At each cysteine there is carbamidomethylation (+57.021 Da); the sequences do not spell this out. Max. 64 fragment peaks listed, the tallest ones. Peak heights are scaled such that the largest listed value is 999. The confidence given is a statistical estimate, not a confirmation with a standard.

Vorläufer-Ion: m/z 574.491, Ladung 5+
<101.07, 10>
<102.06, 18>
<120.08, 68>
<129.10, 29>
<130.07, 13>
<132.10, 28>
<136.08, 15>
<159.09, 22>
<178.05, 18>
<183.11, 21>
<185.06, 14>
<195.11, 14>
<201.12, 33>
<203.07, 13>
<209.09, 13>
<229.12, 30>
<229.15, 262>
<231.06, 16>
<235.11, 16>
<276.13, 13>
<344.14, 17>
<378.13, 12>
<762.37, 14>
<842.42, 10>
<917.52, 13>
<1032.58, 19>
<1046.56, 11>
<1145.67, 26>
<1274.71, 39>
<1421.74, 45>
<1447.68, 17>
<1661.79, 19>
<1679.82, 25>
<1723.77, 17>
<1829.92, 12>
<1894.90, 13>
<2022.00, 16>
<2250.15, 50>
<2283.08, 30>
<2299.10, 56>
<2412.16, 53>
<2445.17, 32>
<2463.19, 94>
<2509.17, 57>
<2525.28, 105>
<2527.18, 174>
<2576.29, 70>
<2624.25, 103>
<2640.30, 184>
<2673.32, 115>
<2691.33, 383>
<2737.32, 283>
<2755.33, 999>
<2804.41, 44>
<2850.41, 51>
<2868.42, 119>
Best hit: LDDFQKKWQEEM(+15.99)ELYRQKVEPL, confident, 99%
Mods: oxidation on M12
Formula: C129H198N32O40S
Explained intensity: 78%
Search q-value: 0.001
From protein: Apolipoprotein A-I (APOA1, P02647)
Position in protein: 125-146
Species: Homo sapiens
Observed mass: 2867.419 Da
Residues the ladder does not order: F4-Q5, K6-Q9, Y15-K18, V19-E20
Annotation: immonium Q at 101.07, immonium E at 102.06, immonium F at 120.08, y1 at 132.10, immonium Y at 136.08, immonium W at 159.09, a2 at 201.12, int DD-CO at 203.07, b2 at 229.12, y2 at 229.15, int DD at 231.06, int FQ at 276.13, b3 at 344.14, int DDF at 378.13, y19^3 at 842.42, y8 at 1032.58, y9 at 1145.67, y10 at 1274.71, y11 at 1421.74, b11 at 1447.68, y13 at 1679.82, b13 at 1723.77, y17 at 2250.15, b18 at 2412.16, y19 at 2525.28, y20-CH4SO at 2576.29, b20 at 2640.30, b21-CH4SO at 2673.32, y21-CH4SO at 2691.33, b21 at 2737.32, y21 at 2755.33, p at 2868.42

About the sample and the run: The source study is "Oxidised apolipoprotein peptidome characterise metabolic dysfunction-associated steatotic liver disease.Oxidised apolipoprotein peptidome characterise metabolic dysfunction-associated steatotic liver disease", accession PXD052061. The sample analysed here came from Homo sapiens. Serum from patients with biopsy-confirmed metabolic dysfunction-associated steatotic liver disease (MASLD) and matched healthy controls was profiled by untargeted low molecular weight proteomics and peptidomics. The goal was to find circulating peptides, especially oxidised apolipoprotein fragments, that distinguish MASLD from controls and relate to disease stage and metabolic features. Recorded for this sample: material: serum. The peptides were not produced by a protease digestion step. Measured on Q Exactive.